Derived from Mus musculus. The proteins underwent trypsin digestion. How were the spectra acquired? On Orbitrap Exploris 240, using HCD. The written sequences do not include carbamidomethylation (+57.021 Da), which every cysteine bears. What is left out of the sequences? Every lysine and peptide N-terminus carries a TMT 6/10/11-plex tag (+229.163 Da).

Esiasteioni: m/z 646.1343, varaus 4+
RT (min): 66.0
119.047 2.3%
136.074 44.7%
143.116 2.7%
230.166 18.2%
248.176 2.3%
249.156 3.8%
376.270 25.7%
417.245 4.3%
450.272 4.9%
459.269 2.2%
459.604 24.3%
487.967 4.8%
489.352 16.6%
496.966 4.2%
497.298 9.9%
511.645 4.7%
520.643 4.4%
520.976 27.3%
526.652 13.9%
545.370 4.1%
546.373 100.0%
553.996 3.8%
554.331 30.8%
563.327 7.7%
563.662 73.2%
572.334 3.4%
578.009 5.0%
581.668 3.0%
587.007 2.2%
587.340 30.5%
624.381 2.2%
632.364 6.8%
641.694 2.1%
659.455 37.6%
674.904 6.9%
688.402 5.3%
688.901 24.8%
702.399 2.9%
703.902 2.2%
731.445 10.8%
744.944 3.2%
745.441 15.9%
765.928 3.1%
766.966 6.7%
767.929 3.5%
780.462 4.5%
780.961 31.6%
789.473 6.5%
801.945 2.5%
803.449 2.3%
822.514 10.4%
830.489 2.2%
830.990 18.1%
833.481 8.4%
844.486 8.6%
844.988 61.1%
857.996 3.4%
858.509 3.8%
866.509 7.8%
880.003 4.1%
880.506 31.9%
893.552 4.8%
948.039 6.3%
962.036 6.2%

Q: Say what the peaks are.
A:
- 376.270: y1
- 489.352: y2
- 546.373: y3
- 659.455: y4
- 822.514: y5
- 893.552: y6
- 833.481: b3
- 417.245: b3 2+
- 624.381: b5 2+
- 688.901: b6 2+
- 459.604: b6 3+
- 745.441: b7 2+
- 497.298: b7 3+
- 780.961: b8 2+
- 520.976: b8 3+
- 844.988: b9 2+
- 563.662: b9 3+
- 880.506: b10 2+
- 587.340: b10 3+
- 962.036: b11 2+
- 641.694: b11 3+
- 866.509: y12-NH3 2+
- 136.074: Imm-Y
- 230.166: cleaved tag

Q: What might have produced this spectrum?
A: MKDKGEIAQAYIGLK
P(correct): 99%
Runners-up: none